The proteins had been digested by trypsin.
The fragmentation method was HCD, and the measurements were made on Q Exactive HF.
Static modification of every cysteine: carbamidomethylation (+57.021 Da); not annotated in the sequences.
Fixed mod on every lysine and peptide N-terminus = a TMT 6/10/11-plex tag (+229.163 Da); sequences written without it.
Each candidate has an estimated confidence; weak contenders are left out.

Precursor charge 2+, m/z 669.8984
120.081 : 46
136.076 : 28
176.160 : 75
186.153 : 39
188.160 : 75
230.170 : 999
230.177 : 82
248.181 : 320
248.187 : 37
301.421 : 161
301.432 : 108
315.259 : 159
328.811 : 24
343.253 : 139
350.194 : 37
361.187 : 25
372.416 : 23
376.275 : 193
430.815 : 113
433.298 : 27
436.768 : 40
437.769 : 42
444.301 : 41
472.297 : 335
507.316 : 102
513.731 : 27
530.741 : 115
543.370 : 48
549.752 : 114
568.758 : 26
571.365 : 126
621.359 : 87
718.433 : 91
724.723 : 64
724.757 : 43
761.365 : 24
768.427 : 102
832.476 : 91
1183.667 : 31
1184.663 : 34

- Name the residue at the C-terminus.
  K, lysine.

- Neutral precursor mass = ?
  The expression (m/z − 1.00728) × 2 evaluates to 1337.782 Da.

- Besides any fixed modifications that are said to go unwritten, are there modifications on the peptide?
  The answer is no.

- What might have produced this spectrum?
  {"LEVFNMK": "99%"}

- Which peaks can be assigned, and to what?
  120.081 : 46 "Imm-F"
136.076 : 28 "?"
176.160 : 75 "?"
186.153 : 39 "?"
188.160 : 75 "?"
230.170 : 999 "intact tag"
230.177 : 82 "?"
248.181 : 320 "?"
248.187 : 37 "?"
301.421 : 161 "?"
301.432 : 108 "?"
315.259 : 159 "a1"
328.811 : 24 "?"
343.253 : 139 "b1"
350.194 : 37 "?"
361.187 : 25 "internal VFN"
372.416 : 23 "?"
376.275 : 193 "y1"
430.815 : 113 "?"
433.298 : 27 "?"
436.768 : 40 "?"
437.769 : 42 "?"
444.301 : 41 "a2"
472.297 : 335 "b2"
507.316 : 102 "y2"
513.731 : 27 "?"
530.741 : 115 "?"
543.370 : 48 "a3"
549.752 : 114 "?"
568.758 : 26 "?"
571.365 : 126 "b3"
621.359 : 87 "y3"
718.433 : 91 "b4"
724.723 : 64 "?"
724.757 : 43 "?"
761.365 : 24 "?"
768.427 : 102 "y4"
832.476 : 91 "b5"
1183.667 : 31 "?"
1184.663 : 34 "?"

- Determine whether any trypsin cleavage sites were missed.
  It has none.